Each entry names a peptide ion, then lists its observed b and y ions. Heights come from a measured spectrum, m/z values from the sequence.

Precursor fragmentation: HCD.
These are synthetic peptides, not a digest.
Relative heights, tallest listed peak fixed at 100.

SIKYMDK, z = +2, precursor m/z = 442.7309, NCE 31
147.113=40 = y_1
201.123=16 = b_2
262.140=34 = y_2
329.218=3 = b_3
342.673=20 = y_5^2+
393.180=34 = y_3
492.282=9 = b_4
556.244=74 = y_4
623.322=3 = b_5
684.339=100 = y_5
738.349=5 = b_6
797.423=2 = y_6

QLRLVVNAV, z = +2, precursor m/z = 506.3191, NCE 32
118.086=40 = y_1
189.123=44 = y_2
242.150=3 = b_2
256.171=2 = b_4^2+
303.166=7 = y_3
305.705=12 = b_5^2+
355.240=9 = b_6^2+
398.251=13 = b_3
402.235=2 = y_4
412.261=19 = b_7^2+
447.780=11 = b_8^2+
511.335=15 = b_4
610.404=74 = b_5
709.472=97 = b_6
770.488=6 = y_7
823.515=100 = b_7
883.572=1 = y_8
894.552=33 = b_8

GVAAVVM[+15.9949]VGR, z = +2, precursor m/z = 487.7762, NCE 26
157.097=32 = b_2
175.119=3 = y_1
228.134=45 = b_3
232.140=8 = y_2
289.160=5 = y_5^2+
299.171=44 = b_4
331.209=9 = y_3
338.694=16 = y_6^2+
374.213=9 = y_7^2+
398.240=21 = b_5
409.731=25 = y_8^2+
478.244=28 = y_4
497.308=4 = b_6
577.313=100 = y_5
644.344=2 = b_7
676.381=76 = y_6
743.412=2 = b_8
747.418=53 = y_7
818.455=61 = y_8

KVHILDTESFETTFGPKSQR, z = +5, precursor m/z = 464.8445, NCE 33
175.119=27 = y_1
228.171=3 = b_2
239.660=1 = b_4^2+
259.656=1 = y_4^2+
273.821=1 = y_7^3+
296.202=3 = b_5^2+
303.178=5 = y_2
307.503=1 = y_8^3+
308.182=20 = y_5^2+
336.693=54 = y_6^2+
341.186=2 = y_9^3+
353.716=10 = b_6^2+
365.230=18 = b_3
390.210=23 = y_3
404.240=23 = b_7^2+
410.227=65 = y_7^2+
433.223=3 = y_11^3+
460.751=59 = y_8^2+
468.761=20 = b_8^2+
478.314=14 = b_4
505.248=1 = y_13^3+
511.275=100 = y_9^2+
512.277=45 = b_9^2+
518.305=8 = y_4
575.796=66 = y_10^2+
585.811=2 = b_10^2+
591.398=7 = b_5
615.357=26 = y_5
649.330=7 = y_11^2+
650.333=4 = b_11^2+
672.379=49 = y_6
692.846=3 = y_12^2+
706.425=10 = b_6
807.472=5 = b_7
819.447=19 = y_7
920.495=6 = y_8
936.515=4 = b_8
1021.543=2 = y_9
1023.547=4 = b_9

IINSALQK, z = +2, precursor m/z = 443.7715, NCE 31
147.113=28 = y_1
227.175=20 = b_2
275.171=13 = y_2
330.687=4 = y_6^2+
388.255=9 = y_3
459.293=7 = y_4
546.325=14 = y_5
660.367=100 = y_6
773.452=26 = y_7

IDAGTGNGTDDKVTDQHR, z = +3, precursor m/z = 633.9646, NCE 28
175.119=6 = y_1
229.118=44 = b_2
300.155=6 = b_3
440.236=8 = y_3
499.754=15 = y_8^2+
636.302=6 = y_11^2+
656.311=18 = y_5
721.835=43 = y_13^2+
772.358=21 = y_14^2+
800.869=70 = y_15^2+
836.388=92 = y_16^2+
893.901=100 = y_17^2+

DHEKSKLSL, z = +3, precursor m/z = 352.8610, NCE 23
110.071=3 = H immonium
132.102=52 = y_1
219.134=16 = y_2
253.093=39 = b_2
274.176=3 = y_5^2+
299.135=2 = b_5^2+
363.182=8 = b_6^2+
382.136=17 = b_3
402.745=5 = y_7^2+
419.725=25 = b_7^2+
460.313=6 = y_4
463.241=100 = b_8^2+
471.274=8 = y_8^2+
510.231=8 = b_4
547.345=17 = y_5
725.358=4 = b_6

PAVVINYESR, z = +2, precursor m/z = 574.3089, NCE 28
169.097=100 = b_2
175.119=3 = y_1
262.151=14 = y_2
268.166=89 = b_3
367.234=45 = b_4
391.194=8 = y_3
391.196=8 = y_6^2+
440.730=1 = y_7^2+
480.318=9 = b_5
490.264=2 = y_8^2+
554.257=12 = y_4
594.361=2 = b_6
668.300=50 = y_5
757.424=1 = b_7
781.384=89 = y_6
880.452=91 = y_7
979.521=64 = y_8
1050.558=30 = y_9

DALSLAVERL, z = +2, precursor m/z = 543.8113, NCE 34
132.102=1 = y_1
187.071=37 = b_2
288.203=8 = y_2
300.155=21 = b_3
350.721=2 = y_6^2+
387.187=12 = b_4
417.246=12 = y_3
500.271=2 = b_5
516.314=32 = y_4
571.309=2 = b_6
587.351=83 = y_5
700.435=44 = y_6
787.467=100 = y_7
900.551=13 = y_8
955.521=1 = b_9

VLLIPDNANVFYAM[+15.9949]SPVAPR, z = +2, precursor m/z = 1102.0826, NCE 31
175.119=2 = y_1
213.160=100 = b_2
272.172=11 = y_2
326.244=83 = b_3
343.209=6 = y_3
439.328=3 = b_4
442.277=1 = y_4
539.330=10 = y_5
626.362=9 = y_6
773.397=5 = y_7
844.435=10 = y_8
882.922=5 = y_16^2+
939.464=2 = y_17^2+
1007.498=12 = y_9
1154.566=23 = y_10
1253.635=5 = y_11
1367.678=6 = y_12
1438.715=2 = y_13
1552.758=3 = y_14
1667.785=2 = y_15
1764.837=25 = y_16
1877.921=1 = y_17

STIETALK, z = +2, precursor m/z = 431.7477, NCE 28
147.113=10 = y_1
189.087=34 = b_2
260.197=8 = y_2
302.171=1 = b_3
331.234=5 = y_3
337.708=11 = y_6^2+
388.232=4 = y_7^2+
431.214=1 = b_4
432.282=23 = y_4
561.324=63 = y_5
674.408=100 = y_6
775.456=7 = y_7

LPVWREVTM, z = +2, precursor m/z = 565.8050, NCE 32
150.058=26 = y_1
211.144=26 = b_2
251.106=35 = y_2
310.213=4 = b_3
391.221=3 = b_6^2+
440.756=4 = b_7^2+
460.737=1 = y_7^2+
491.279=3 = b_8^2+
496.292=1 = b_4
509.263=90 = y_8^2+
635.318=14 = y_5
652.393=2 = b_5
781.436=6 = b_6
821.397=100 = y_6
880.504=19 = b_7
920.466=94 = y_7
981.552=9 = b_8
1017.519=66 = y_8

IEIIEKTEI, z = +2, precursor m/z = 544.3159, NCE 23
132.102=8 = y_1
243.134=100 = b_2
261.145=1 = y_2
356.218=25 = b_3
362.192=1 = y_3
366.711=1 = y_6^2+
414.247=1 = b_7^2+
423.253=12 = y_7^2+
469.302=4 = b_4
478.769=7 = b_8^2+
487.774=3 = y_8^2+
490.287=8 = y_4
598.345=3 = b_5
619.330=27 = y_5
726.440=1 = b_6
732.414=44 = y_6
827.487=6 = b_7
845.498=83 = y_7
956.530=13 = b_8
974.540=15 = y_8

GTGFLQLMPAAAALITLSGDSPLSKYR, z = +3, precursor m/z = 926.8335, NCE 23
363.166=12 = b_4
476.250=21 = b_5
604.309=13 = b_6
717.393=25 = b_7
846.470=7 = y_16^2+
848.433=27 = b_8
917.507=8 = y_18^2+
966.033=100 = y_19^2+
1031.554=73 = y_20^2+
1088.096=48 = y_21^2+
1152.125=51 = y_22^2+
1208.667=20 = y_23^2+
1221.159=5 = b_25^2+